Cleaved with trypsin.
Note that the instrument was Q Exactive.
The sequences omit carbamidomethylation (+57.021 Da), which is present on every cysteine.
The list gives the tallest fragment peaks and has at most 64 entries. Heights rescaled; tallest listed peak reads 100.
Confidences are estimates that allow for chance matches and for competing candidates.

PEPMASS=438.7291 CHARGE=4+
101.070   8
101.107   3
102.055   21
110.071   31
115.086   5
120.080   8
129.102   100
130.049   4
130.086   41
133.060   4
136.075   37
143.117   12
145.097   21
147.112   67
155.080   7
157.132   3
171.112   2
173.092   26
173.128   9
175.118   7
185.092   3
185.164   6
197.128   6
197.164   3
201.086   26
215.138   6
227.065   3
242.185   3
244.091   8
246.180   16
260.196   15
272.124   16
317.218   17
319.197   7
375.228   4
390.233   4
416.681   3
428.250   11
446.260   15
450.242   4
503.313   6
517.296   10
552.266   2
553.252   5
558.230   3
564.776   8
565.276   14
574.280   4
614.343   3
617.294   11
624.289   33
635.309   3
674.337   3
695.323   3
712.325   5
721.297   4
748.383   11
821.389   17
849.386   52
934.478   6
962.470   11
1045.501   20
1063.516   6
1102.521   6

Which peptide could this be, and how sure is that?
1) KYYQEHLTTAAEAVK (prob. 99%)

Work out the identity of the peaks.
ion	m/z
y1-H2O	129.102
y1	147.112
b6	849.386
y1-NH3	130.086
immonium Y	136.075
immonium H	110.071
internal AE	201.086
internal TA	173.092
internal TA-CO	145.097
immonium E	102.055
b8-H2O	1045.501
y3	317.218
a6	821.389
y2	246.180
internal AAE	272.124
y4	446.260
b4-H2O	565.276
internal AV-CO	143.117
b7	962.470
y4-H2O	428.250
y5	517.296
immonium Q	101.070
internal TA-H2O	155.080
b8	1063.516
internal LT-H2O	197.128
a7	934.478
internal LT	215.138
b5	712.325
a1	101.107
b6-NH3^2+	416.681
internal YQEH	558.230
internal AV	171.112